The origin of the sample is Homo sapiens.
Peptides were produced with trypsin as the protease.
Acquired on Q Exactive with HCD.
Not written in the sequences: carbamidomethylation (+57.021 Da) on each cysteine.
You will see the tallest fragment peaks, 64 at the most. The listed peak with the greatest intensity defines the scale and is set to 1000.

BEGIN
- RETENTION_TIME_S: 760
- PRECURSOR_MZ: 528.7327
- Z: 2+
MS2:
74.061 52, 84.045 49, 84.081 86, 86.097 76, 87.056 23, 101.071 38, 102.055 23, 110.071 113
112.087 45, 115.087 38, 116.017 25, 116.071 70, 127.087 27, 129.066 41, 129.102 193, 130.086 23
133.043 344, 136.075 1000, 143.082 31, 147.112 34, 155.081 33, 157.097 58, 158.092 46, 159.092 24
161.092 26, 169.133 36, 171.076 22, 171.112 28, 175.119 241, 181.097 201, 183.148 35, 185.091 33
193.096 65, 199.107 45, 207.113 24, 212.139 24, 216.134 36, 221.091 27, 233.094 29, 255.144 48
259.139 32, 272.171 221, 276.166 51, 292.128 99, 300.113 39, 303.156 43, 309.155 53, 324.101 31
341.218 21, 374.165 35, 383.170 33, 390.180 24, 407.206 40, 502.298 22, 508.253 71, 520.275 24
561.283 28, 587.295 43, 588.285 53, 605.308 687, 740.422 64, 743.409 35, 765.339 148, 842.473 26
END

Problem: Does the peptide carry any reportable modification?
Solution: No, none to report.

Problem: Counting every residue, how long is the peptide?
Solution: 9 residues.

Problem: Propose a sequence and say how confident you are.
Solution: AGYCPTMTR
Match confidence: 99%

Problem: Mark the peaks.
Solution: 74.061 = imm(T); 101.071 = a2; 112.087 = imm(R-NH3); 129.066 = b2; 133.043 = imm(C(cam)); 136.075 = imm(Y); 158.092 = y1-NH3; 171.112 = int(PT-CO); 175.119 = y1; 181.097 = int(PT-H2O); 193.096 = int(GY-CO); 199.107 = int(PT); 221.091 = int(GY); 233.094 = int(TM); 259.139 = y2-NH3; 276.166 = y2; 292.128 = b3; 303.156 = y5^2; 324.101 = int(YC); 374.165 = y6-H2O^2; 383.170 = y6^2; 390.180 = y3-NH3; 407.206 = y3; 508.253 = y4; 587.295 = y5-H2O; 588.285 = y5-NH3; 605.308 = y5; 765.339 = y6